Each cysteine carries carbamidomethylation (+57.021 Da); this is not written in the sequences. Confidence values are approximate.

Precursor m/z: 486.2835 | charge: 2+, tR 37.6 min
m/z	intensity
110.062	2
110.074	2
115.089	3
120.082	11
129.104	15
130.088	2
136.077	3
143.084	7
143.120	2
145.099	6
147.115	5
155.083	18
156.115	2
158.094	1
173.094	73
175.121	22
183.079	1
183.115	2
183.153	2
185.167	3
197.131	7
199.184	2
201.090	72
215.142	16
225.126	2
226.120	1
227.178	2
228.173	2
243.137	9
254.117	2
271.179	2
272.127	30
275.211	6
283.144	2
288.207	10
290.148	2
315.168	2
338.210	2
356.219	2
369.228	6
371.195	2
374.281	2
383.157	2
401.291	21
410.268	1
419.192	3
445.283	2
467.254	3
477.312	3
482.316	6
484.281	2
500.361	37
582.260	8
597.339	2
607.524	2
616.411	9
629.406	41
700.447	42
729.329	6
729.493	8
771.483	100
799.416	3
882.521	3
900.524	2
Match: AEAAEVILR - very high, 99%
Monoisotopic mass: 970.5447 Da
Error: +7.9 ppm
Matched intensity: 71%
Taxon: Homo sapiens
Residues whose order the peaks leave open: none
Peak identities:
- internal AA-CO, 115.09
- internal AA, 143.08
- y1-NH3, 158.09
- a2, 173.09
- y1, 175.12
- b2-H2O, 183.08
- internal IL-CO, 199.18
- b2, 201.09
- internal IL, 227.18
- b3-H2O, 254.12
- y2-NH3, 271.18
- b3, 272.13
- y2, 288.21
- internal AAEV, 371.20
- y3, 401.29
- y4, 500.36
- y5, 629.41
- y6, 700.45
- y7, 771.48
- y8-H2O, 882.52
- y8, 900.52

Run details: The sample was sourced from Homo sapiens. The fragments were produced by HCD.